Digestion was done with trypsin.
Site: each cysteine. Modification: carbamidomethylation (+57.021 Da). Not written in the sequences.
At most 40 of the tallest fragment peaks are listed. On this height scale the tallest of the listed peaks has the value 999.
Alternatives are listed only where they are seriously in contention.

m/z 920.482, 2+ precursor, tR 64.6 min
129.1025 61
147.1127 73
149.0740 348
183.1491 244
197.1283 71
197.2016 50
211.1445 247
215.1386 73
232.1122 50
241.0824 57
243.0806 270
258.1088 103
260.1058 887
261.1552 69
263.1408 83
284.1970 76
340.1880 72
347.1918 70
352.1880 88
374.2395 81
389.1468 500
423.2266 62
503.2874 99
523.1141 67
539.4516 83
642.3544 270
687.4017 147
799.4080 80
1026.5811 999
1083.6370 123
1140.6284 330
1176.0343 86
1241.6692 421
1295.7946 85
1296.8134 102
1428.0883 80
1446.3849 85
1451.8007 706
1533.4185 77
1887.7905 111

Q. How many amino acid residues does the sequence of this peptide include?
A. 16 residues long.

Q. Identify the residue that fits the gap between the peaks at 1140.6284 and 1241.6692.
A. The interval measures 101.0408 and matches threonine (T), residue mass 101.0477.

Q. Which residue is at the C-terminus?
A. Lysine, i.e. K.

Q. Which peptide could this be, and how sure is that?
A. MQEPITNPLELAENLK [99%]

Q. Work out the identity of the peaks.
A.
129.1025 y1-H2O
147.1127 y1
183.1491 int PI-CO
197.1283 int IT-H2O
211.1445 int PI
215.1386 int IT
232.1122 a2
243.0806 b2-NH3
258.1088 int QE
260.1058 b2
340.1880 int EPI
374.2395 y3
389.1468 b3
687.4017 y6
1026.5811 y9
1140.6284 y10
1241.6692 y11
1451.8007 y13

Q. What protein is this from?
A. Outer membrane beta-barrel protein (B0X64_07535, A0A4Y4XHK0, Helicobacter pylori), residues 139 to 154; number of other genes with the same peptide: 11.